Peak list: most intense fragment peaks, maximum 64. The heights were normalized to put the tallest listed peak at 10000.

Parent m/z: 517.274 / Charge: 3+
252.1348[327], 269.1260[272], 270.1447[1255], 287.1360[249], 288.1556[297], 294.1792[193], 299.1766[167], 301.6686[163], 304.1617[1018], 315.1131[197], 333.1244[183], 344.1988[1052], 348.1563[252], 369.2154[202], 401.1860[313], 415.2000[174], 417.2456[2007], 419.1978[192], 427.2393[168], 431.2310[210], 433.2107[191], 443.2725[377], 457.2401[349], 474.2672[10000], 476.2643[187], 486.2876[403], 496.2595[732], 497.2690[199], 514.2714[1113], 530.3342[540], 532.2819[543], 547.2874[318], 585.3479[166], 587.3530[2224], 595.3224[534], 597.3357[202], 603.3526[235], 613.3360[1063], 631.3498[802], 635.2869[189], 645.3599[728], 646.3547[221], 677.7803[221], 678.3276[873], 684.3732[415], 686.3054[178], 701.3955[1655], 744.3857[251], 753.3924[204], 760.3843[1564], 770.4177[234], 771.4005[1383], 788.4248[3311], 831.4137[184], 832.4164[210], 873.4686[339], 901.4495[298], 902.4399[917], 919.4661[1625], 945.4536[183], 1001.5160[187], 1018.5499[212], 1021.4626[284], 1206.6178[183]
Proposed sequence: MLVSTVMSNIGLER [confident]
Chemical formula: C65H116N18O21S2
Share of listed intensity explained: 75%
Backbone bonds with an ion: 10 of 13
Precursor neutral mass: 1548.800 Da
Peaks accounted for: int(VST-18) at 270.14; y2-17 at 287.14; int(VST) at 288.16; y5(2+) at 294.18; y2 at 304.16; int(MSN-18) at 315.11; int(MSN) at 333.12; b3 at 344.20; y3 at 417.25; int(STVM) at 419.20; b4 at 431.23; y4-17 at 457.24; y4 at 474.27; b5-18 at 514.27; b5 at 532.28; y5 at 587.35; a6 at 603.35; b6-18 at 613.34; b6 at 631.35; y6-17 at 684.37; y6 at 701.40; b7-18 at 744.39; y7-18 at 770.42; y7-17 at 771.40; y7 at 788.42; b8-18 at 831.41; y8-18 at 901.45; y8-17 at 902.44; y8 at 919.47; b9-18 at 945.45; y9-17 at 1001.52; y11 at 1206.62
Probable second peptide in the scan: AKFEAMIDDLIER (3+), giving b5 at 547.29; y5 at 645.36; b6 at 678.33; y6 at 760.38; y7 at 873.47; b9 at 1021.46

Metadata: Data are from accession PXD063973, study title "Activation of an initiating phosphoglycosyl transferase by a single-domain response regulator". Sample origin: Myxococcus xanthus DK 1622. Conditions of this sample: strain: DK1622 background; material: cells. Digestion was done with trypsin. Fragmentation: HCD; instrument: Orbitrap Exploris 480.